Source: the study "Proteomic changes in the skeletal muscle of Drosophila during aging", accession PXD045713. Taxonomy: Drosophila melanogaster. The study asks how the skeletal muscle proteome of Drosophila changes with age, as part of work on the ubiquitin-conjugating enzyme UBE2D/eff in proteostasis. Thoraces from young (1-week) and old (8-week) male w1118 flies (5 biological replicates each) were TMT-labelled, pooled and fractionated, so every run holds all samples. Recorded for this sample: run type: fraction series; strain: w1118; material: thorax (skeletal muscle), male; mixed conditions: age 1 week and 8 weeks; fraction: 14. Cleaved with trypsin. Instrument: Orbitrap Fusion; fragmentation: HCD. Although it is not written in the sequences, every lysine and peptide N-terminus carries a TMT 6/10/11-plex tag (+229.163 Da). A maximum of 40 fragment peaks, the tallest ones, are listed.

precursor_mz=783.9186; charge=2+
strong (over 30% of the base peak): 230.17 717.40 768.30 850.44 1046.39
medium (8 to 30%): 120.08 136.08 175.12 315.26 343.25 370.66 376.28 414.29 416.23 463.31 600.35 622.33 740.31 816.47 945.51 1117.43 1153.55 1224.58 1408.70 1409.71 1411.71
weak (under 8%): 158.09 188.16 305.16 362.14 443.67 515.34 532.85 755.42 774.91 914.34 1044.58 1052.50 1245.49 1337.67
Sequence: IATSDVEVSNFR - 0.99
PTMs: only the fixed ones; Elemental formula: C65[13C]4H112N17[15N]O23; Monoisotopic mass: 1565.8252 Da; Precursor error: -1.6 ppm; Bond coverage: 8 of 11; Taxon: Drosophila melanogaster; Neutral mass: 1565.823 Da
Annotated peaks: 120.08 immonium F, 158.09 y1-NH3, 175.12 y1, 230.17 intact tag, 305.16 y2-NH3, 315.26 a1, 343.25 b1, 414.29 b2, 515.34 b3, 622.33 y5, 717.40 b5, 774.91 parent-H2O^2, 816.47 b6, 850.44 y7, 945.51 b7, 1044.58 b8, 1052.50 y9, 1153.55 y10, 1224.58 y11